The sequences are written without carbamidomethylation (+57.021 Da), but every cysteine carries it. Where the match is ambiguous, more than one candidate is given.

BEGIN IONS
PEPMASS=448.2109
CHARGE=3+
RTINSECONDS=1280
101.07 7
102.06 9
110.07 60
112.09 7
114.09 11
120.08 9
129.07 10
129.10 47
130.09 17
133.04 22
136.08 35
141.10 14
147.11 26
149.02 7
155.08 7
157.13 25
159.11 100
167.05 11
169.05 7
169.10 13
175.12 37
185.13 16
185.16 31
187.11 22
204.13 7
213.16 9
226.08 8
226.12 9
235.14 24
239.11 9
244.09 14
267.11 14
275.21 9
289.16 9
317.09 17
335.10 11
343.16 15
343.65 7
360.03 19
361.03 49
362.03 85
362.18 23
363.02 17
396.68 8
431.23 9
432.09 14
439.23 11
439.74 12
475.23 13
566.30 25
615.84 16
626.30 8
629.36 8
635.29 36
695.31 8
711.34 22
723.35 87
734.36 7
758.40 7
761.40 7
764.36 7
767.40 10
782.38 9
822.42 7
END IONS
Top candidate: SVSSCVPAENHR [highly likely, 90%]
PTMs: only the fixed ones
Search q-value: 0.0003
Annotation: 102.06: imm. E, 110.07: imm. H, 112.09: imm. R-NH3, 133.04: imm. C(cam), 159.11: a2, 169.10: b2-H2O, 175.12: y1, 187.11: b2, 317.09: internal SSC-H2O, 335.10: internal SSC, 343.16: b4-H2O, 362.18: y6++, 626.30: y5, 723.35: y6, 822.42: y7

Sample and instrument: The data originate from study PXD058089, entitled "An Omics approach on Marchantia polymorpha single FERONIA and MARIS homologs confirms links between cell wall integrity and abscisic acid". The origin of the sample is Marchantia polymorpha. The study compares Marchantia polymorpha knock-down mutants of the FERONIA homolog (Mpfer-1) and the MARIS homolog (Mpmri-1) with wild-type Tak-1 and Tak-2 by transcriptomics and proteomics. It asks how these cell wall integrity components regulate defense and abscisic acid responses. For digestion, trypsin was used. The instrument in this experiment was Q Exactive Plus; ions were fragmented by HCD.